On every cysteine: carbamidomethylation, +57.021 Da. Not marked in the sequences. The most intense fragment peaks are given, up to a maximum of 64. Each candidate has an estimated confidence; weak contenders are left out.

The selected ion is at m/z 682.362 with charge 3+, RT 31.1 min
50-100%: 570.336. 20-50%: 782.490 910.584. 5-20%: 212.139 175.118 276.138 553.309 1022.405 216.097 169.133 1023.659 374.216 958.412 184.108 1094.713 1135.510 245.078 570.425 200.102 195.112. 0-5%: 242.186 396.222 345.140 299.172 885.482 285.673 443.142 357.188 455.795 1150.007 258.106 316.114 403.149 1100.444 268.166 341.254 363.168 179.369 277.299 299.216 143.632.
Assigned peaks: 175.118 is y1 | 200.102 is int AQ | 212.139 is b2-64 | 216.097 is int SQ | 242.186 is int IK | 245.078 is int DE | 268.166 is int PVA | 276.138 is b2 | 285.673 is y5^2 | 299.172 is b3-64 | 316.114 is int DEA | 341.254 is int IKV | 345.140 is int SQE | 357.188 is y3-17 | 363.168 is b3 | 374.216 is y3 | 396.222 is int PVAQ | 403.149 is b7-17^2 | 455.795 is y8^2 | 553.309 is y5-17 | 570.336 is y5 | 782.490 is y7 | 885.482 is y16^2 | 910.584 is y8 | 958.412 is b9-64 | 1022.405 is b9 | 1023.659 is y9 | 1094.713 is y10 | 1135.510 is b10
Suggested sequence: M(ox)KSQESDEAIKVIPVAQR (secure)
Mods: oxidation on M1
Calculated monoisotopic mass: 2044.0623 Da
Matched intensity: 87%
Bond coverage: 9 of 17
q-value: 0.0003
Protein: Osteopontin (Spp1, P08721)
Precursor neutral mass: 2044.064 Da

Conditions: Organism(s): Rattus rattus. Sample details: material: limb bone; extract: acid-insoluble guanidine hydrochloride extract. Digestion was done with trypsin. Source instrument: Q Exactive HF.